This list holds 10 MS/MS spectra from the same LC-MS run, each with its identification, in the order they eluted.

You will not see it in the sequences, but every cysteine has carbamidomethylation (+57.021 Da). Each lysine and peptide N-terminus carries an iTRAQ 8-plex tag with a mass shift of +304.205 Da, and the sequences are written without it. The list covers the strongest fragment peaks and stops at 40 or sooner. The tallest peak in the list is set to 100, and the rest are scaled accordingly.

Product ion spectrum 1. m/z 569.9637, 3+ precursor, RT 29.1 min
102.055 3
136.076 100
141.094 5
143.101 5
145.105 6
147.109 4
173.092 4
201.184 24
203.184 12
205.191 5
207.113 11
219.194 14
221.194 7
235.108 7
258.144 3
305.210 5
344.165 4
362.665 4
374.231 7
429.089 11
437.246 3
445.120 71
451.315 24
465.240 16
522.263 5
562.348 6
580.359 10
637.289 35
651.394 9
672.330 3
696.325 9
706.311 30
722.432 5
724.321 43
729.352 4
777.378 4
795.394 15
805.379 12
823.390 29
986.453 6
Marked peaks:
y1 +K 451.315
y2 +E 580.359
y3 +A 651.394
y4 +A 722.432
b1 +C 465.240
b2 +G 522.263
b3 +D 637.289
b4 +S 724.321
b5 +V 823.390
b6 +Y 986.453
y2-H2O 562.348
b4-H2O 706.311
b5-H2O 805.379
a1 437.246
a4 696.325
a5 795.394
internal YA-CO 207.113
internal YA 235.108
Imm-E 102.055
Imm-Y 136.076
whole tag 305.210
Peptide call: CGDSVYAAEK (prob. 0.99)
Modifications: only the fixed ones
Chemical formula: C59[13C]14H118N18[15N]2O24S
Bond coverage: 9 of 9
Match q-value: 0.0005
Order taken from the database: none

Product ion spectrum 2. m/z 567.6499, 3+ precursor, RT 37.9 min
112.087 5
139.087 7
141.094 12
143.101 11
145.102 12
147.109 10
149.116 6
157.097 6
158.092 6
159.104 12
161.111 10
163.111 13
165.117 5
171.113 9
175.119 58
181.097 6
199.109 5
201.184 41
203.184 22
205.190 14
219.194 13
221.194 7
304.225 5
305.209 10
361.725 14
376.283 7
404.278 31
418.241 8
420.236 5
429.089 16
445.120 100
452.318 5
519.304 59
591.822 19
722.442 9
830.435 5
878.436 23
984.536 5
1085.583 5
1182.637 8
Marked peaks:
y1 +R 175.119
y3 +KD 722.442
y3(2+) 361.725
y5 +FD 984.536
y6 +T 1085.583
y7 +P 1182.637
y7(2+) 591.822
b1 +V 404.278
b2 +D 519.304
y1-NH3 158.092
a1 376.283
Imm-R-NH3 112.087
whole tag 305.209
Peptide call: VDPTFDKDR (prob. 0.99)
Modifications: only the fixed ones
Chemical formula: C61[13C]14H121N19[15N]2O23
Bond coverage: 6 of 8
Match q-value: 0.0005
Order taken from the database: F5-D6, K7-D8

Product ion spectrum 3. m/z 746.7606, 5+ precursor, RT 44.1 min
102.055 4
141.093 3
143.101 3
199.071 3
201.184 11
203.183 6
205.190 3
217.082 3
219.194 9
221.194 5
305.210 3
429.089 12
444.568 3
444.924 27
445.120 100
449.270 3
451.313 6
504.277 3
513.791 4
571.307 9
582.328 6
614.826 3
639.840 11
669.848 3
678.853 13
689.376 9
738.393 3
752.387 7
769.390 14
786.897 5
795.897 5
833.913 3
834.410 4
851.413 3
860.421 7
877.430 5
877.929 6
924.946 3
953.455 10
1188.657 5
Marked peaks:
y1 +K 451.313
y6(2+) 504.277
y7(2+) +R 582.328
y8(2+) +D 639.840
y9(2+) +V 689.376
y10(2+) +C 769.390
y11(2+) +E 833.913
y12(2+) +S 877.430
b2(2+) +CK 449.270
b3(2+) +E 513.791
b4(2+) +D 571.307
b5(2+) +S 614.826
b6(2+) +Q 678.853
b7(2+) +F 752.387
b8(2+) +S 795.897
b9(2+) +E 860.421
b10(2+) +E 924.946
b11(2+) +G 953.455
b6-H2O(2+) 669.848
b8-H2O(2+) 786.897
b9-H2O(2+) 851.413
Imm-E 102.055
whole tag 305.210
y11(2+) iso1 834.410
y12(2+) iso1 877.929
Peptide call: CKEDSQFSEEGASECVDRPPCTTK (prob. 0.99)
Modifications: only the fixed ones
Chemical formula: C133[13C]21H249N42[15N]3O55S3
Bond coverage: 18 of 23
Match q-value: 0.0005
Order taken from the database: C1-K2, P19-T23

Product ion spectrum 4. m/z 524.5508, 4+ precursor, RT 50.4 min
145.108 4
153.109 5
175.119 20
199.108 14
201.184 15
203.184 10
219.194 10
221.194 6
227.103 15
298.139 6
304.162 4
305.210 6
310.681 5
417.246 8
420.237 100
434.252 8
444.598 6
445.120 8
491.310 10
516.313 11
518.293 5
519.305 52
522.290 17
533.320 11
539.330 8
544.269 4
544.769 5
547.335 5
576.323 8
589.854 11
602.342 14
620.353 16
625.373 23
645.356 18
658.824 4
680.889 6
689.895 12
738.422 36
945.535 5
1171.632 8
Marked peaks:
y1 +R 175.119
y2 +E 304.162
y3 +I 417.246
y4 +V 516.313
y5 +E 645.356
y6(2+) +K 539.330
y7(2+) +T 589.854
y8(2+) +A 625.373
y9(2+) +E 689.895
y10(2+) +P 738.422
b1 +D 420.237
b2 +V 519.305
b3 +T 620.353
y9-H2O(2+) 680.889
b3-H2O 602.342
a2 491.310
internal TP 199.108
internal PE 227.103
internal PEA 298.139
whole tag 305.210
Peptide call: DVTPEATKEVIER (prob. 0.99)
Modifications: only the fixed ones
Chemical formula: C77[13C]14H155N23[15N]2O30
Bond coverage: 12 of 12
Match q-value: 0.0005
Order taken from the database: none

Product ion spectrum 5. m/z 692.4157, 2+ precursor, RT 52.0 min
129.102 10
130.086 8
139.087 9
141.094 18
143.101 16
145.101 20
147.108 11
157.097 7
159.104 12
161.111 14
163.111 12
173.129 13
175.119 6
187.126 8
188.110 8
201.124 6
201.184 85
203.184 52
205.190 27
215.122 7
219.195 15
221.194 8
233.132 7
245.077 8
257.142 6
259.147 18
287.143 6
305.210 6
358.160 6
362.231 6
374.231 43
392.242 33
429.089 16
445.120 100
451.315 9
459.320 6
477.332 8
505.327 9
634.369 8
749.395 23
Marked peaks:
y1 +K 451.315
b1 +S 392.242
b2 +L 505.327
b3 +E 634.369
b4 +D 749.395
a2 477.332
whole tag 305.210
Peptide call: SLEDALK (prob. 0.85)
Modifications: only the fixed ones
Chemical formula: C47[13C]14H106N14[15N]2O19
Bond coverage: 5 of 6
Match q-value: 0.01
Order taken from the database: A5-L6

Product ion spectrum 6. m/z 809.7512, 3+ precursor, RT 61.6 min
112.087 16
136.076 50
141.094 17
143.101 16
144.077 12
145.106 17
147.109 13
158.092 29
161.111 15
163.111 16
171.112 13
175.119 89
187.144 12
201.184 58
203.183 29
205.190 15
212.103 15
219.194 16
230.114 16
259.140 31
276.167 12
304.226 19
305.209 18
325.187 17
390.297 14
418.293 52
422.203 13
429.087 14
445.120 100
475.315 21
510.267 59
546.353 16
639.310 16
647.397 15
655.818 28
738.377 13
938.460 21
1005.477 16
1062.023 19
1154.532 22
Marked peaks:
y1 +R 175.119
y2 +T 276.167
y4 +AY 510.267
y5 +E 639.310
y6 +V 738.377
y8 +EA 938.460
y10 +SE 1154.532
y11(2+) +R 655.818
y19(2+) 1005.477
b1 +L 418.293
b2 +G 475.315
b3 +A 546.353
b4 +T 647.397
y1-NH3 158.092
y2-NH3 259.140
y3-NH3 422.203
a1 390.297
internal AV 171.112
internal GAT-H2O 212.103
internal GAT 230.114
Imm-R-NH3 112.087
Imm-Y 136.076
whole tag 305.209
Peptide call: LGATLANGDRSEEAVEAYTR (prob. 0.99)
Modifications: only the fixed ones
Chemical formula: C95[13C]7H167N30[15N]O37
Bond coverage: 12 of 19
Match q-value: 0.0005
Order taken from the database: L5-D9, S11-E12, E13-A14, A17-Y18

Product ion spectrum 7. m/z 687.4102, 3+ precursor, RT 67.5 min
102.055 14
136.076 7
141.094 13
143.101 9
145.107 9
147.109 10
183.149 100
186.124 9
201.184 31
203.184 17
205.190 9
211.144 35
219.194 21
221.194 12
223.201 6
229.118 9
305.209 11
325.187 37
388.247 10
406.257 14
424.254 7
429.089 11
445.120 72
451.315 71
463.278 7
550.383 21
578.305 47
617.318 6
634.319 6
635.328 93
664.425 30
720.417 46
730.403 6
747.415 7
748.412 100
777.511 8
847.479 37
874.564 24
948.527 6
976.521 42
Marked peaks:
y1 +K 451.315
y2 +V 550.383
y3 +N 664.425
y4 +L 777.511
y5 +P 874.564
b1 +T 406.257
b2 +G 463.278
b3 +D 578.305
b4 +G 635.328
b5 +I 748.412
b6 +V 847.479
b7 +E 976.521
b4-H2O 617.318
b5-H2O 730.403
a5 720.417
a7 948.527
internal PI-CO 183.149
internal PI 211.144
internal VE 229.118
internal PLN 325.187
internal PLNV 424.254
Imm-E 102.055
whole tag 305.209
Peptide call: TGDGIVEPIPLNVK (prob. 0.99)
Modifications: only the fixed ones
Chemical formula: C79[13C]14H158N22[15N]2O27
Bond coverage: 12 of 13
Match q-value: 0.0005
Order taken from the database: P8-I9

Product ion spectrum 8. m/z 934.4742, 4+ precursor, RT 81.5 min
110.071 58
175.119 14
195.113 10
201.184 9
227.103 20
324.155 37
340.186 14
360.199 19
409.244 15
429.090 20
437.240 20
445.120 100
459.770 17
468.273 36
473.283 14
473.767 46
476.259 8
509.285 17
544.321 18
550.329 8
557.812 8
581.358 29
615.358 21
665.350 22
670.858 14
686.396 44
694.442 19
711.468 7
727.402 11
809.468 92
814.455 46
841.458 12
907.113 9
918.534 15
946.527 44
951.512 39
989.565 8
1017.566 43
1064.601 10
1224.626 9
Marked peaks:
y1 +R 175.119
y3 +GQ 360.199
y4 +L 473.283
y5 +A 544.321
y6 +A 615.358
y7 +A 686.396
y8 +Q 814.455
y9 +H 951.512
y9(2+) 476.259
y10 +L 1064.601
y11 +C 1224.626
b1 +Y 468.273
b2 +L 581.358
b3 +L 694.442
b4 +D 809.468
b5 +H 946.527
b5(2+) 473.767
b6 +A 1017.566
b6(2+) 509.285
b7(2+) +P 557.812
b9(2+) +PE 670.858
b10(2+) +I 727.402
b12(2+) +LD 841.458
a5 918.534
a6 989.565
internal PP 195.113
internal PE 227.103
internal PPE 324.155
internal PEI 340.186
internal PPEI 437.240
internal PPEIL 550.329
internal PPEILD 665.350
Imm-H 110.071
Peptide call: YLLDHAPPEILDAVEENGETCLHQAAALGQR (prob. 0.99)
Modifications: only the fixed ones
Chemical formula: C155[13C]7H256N45[15N]O53S
Bond coverage: 20 of 30
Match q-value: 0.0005
Order taken from the database: P8-E9, L11-D12, A13-T20, G29-Q30

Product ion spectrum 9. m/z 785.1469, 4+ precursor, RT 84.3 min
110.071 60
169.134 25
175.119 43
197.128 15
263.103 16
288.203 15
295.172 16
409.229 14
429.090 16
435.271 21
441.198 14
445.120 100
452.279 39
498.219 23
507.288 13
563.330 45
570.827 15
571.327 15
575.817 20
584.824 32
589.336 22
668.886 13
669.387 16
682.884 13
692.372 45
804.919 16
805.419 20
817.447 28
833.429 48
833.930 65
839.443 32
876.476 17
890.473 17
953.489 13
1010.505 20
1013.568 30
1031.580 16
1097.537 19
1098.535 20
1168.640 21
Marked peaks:
y1 +R 175.119
y2 +L 288.203
y3 +F 435.271
y4 +Q 563.330
y5 +E 692.372
y6 +F 839.443
y7 +N 953.489
y8 +G 1010.505
y9 +S 1097.537
b1 +F 452.279
b2 +H 589.336
b2(2+) 295.172
b4 +LD 817.447
b4(2+) 409.229
b6 +LT 1031.580
b7 +H 1168.640
b7(2+) 584.824
b9(2+) +PV 682.884
b11(2+) +ED 804.919
b12(2+) +G 833.429
b2-H2O 571.327
b6-H2O 1013.568
b6-H2O(2+) 507.288
b7-H2O(2+) 575.817
internal PV-CO 169.134
internal PV 197.128
internal FD 263.103
internal PVED 441.198
internal PVEDG 498.219
Imm-H 110.071
b11(2+) iso1 805.419
b12(2+) iso1 833.930
y9 iso1 1098.535
Peptide call: FHLDLTHPVEDGIFDSGNFEQFLR (prob. 0.99)
Modifications: only the fixed ones
Chemical formula: C137[13C]7H209N36[15N]O42
Bond coverage: 17 of 23
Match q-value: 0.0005
Order taken from the database: L3-D4, L5-T6, P8-V9, E10-D11, I13-D15

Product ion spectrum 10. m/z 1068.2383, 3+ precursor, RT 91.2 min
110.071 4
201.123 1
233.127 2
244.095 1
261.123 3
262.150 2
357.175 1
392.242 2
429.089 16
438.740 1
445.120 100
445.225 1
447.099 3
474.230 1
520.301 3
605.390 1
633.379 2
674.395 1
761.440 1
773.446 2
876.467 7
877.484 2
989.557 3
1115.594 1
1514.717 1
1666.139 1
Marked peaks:
y2 +SR 262.150
y7 773.446
y10 +NEV 1115.594
b1 +S 392.242
b2 +Q 520.301
b3 +L 633.379
b4 +Q 761.440
b5 +D 876.467
b6 +L 989.557
a3 605.390
Imm-H 110.071
b5 iso1 877.484
Peptide call: SQLQDLVEFPYVNLHNEVVGIIESR (prob. 0.90)
Modifications: only the fixed ones
Chemical formula: C137[13C]7H228N37[15N]O44
Bond coverage: 9 of 24
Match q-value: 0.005
Order taken from the database: V7-H15, N16-V18, V19-E23, S24-R25

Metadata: The sample material stems from Rattus rattus. The sample: material: INS-1E insulinoma cells; strain: INS-1E. Protease: trypsin. The fragmentation method was HCD, and the measurements were made on LTQ Orbitrap Velos.